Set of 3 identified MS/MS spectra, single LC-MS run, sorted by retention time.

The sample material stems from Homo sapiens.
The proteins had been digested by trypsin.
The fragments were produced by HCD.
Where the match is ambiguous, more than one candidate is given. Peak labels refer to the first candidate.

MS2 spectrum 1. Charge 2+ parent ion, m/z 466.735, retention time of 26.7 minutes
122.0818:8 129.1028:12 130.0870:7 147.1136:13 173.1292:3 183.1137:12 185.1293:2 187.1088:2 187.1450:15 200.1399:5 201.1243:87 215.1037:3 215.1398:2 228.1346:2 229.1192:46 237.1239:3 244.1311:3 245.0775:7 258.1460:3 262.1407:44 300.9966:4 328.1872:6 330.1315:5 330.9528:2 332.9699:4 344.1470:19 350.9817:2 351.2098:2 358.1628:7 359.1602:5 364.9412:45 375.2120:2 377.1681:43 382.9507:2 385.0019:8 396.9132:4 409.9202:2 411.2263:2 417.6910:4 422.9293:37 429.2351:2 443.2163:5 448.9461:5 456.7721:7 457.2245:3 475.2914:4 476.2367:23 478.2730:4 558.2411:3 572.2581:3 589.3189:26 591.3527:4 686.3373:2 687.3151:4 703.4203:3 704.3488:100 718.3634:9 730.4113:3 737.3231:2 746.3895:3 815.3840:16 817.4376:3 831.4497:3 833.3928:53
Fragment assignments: 147.1136 is y1+ | 262.1407 is y2+ | 377.1681 is y3+ | 476.2367 is y4+ | 589.3189 is y5+ | 704.3488 is y6+ | 833.3928 is y7+ | 229.1192 is b2+ | 344.1470 is b3+ | 129.1028 is y1-H2O+ | 130.0870 is y1-NH3+ | 244.1311 is y2-H2O+ | 359.1602 is y3-H2O+ | 686.3373 is y6-H2O+ | 815.3840 is y7-H2O+ | 201.1243 is a2+ | 187.1088 is internal VD-CO | 215.1037 is internal VD | 245.0775 is internal Q(+0.98)D | 328.1872 is internal DLV | 330.1315 is internal VDD | 358.1628 is internal Q(+0.98)DL | 443.2163 is internal DLVD
Candidates, best first:
1) VQ(+0.98)DLVDDK - 0.99
Mods: deamidation on Q2

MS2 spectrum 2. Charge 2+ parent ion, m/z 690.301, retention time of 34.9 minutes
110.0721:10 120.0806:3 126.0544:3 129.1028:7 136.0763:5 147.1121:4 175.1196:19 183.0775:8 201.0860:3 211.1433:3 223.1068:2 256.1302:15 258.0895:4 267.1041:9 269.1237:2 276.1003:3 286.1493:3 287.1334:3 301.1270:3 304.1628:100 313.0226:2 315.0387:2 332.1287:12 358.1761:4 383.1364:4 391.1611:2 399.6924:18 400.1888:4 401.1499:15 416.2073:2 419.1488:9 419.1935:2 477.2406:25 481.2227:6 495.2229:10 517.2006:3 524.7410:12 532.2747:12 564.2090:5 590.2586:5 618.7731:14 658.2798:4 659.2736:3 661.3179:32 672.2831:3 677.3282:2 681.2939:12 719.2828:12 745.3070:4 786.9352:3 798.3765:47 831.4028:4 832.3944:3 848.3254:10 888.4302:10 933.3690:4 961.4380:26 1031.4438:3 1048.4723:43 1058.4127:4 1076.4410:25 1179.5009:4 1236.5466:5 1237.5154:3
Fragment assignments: 175.1196 is y1+ | 304.1628 is y2+ | 419.1935 is y3+ | 532.2747 is y4+ | 661.3179 is y5+ | 798.3765 is y6+ | 399.6924 is y6++ | 961.4380 is y7+ | 481.2227 is y7++ | 1048.4723 is y8+ | 524.7410 is y8++ | 1179.5009 is y9+ | 590.2586 is y9++ | 1236.5466 is y10+ | 618.7731 is y10++ | 201.0860 is b2+ | 332.1287 is b3+ | 719.2828 is b6+ | 848.3254 is b7+ | 1076.4410 is b9+ | 286.1493 is y2-H2O+ | 287.1334 is y2-NH3+ | 1031.4438 is y8-NH3+ | 183.0775 is b2-H2O+ | 401.1499 is b4-H2O+ | 564.2090 is b5-H2O+ | 681.2939 is precursor-H2O++ | 258.0895 is internal GMS-H2O | 276.1003 is internal GMS | 495.2229 is internal HELD | 110.0721 is imm H | 136.0763 is imm Y
Candidates, best first:
1) (+42.01)-TGMSYHELDER - 0.99
Mods: acetylation on the N-terminus

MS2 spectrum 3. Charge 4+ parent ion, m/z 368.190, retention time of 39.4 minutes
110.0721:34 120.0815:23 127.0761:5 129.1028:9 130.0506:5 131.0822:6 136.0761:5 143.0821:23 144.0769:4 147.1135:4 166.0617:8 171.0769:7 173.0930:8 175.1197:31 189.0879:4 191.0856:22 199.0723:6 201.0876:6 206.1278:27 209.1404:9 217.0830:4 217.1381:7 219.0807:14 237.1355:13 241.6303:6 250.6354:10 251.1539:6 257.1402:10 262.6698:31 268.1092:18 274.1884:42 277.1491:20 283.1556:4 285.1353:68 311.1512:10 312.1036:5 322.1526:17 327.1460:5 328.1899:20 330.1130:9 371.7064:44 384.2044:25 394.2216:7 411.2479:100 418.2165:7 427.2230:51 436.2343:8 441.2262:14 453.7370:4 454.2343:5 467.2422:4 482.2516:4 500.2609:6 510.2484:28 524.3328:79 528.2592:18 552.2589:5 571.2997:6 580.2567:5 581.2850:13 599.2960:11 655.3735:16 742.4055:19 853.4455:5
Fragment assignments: 175.1197 is y1+ | 274.1884 is y2+ | 411.2479 is y3+ | 206.1278 is y3++ | 524.3328 is y4+ | 262.6698 is y4++ | 655.3735 is y5+ | 328.1899 is y5++ | 742.4055 is y6+ | 371.7064 is y6++ | 285.1353 is b2+ | 384.2044 is b3+ | 441.2262 is b4+ | 528.2592 is b5+ | 599.2960 is b6+ | 394.2216 is y3-NH3+ | 853.4455 is y7-H2O+ | 427.2230 is y7-H2O++ | 510.2484 is b5-H2O+ | 581.2850 is b6-H2O+ | 257.1402 is a2+ | 500.2609 is a5+ | 571.2997 is a6+ | 173.0930 is internal AE-CO | 189.0879 is internal ES-CO | 191.0856 is internal SM-CO | 199.0723 is internal ES-H2O | 201.0876 is internal AE | 209.1404 is internal HV-CO | 217.0830 is internal ES | 219.0807 is internal SM | 237.1355 is internal HV | 110.0721 is imm H | 120.0815 is imm F
Candidates, best first:
1) FHVGSAESMLHVR - 0.99
Mods: none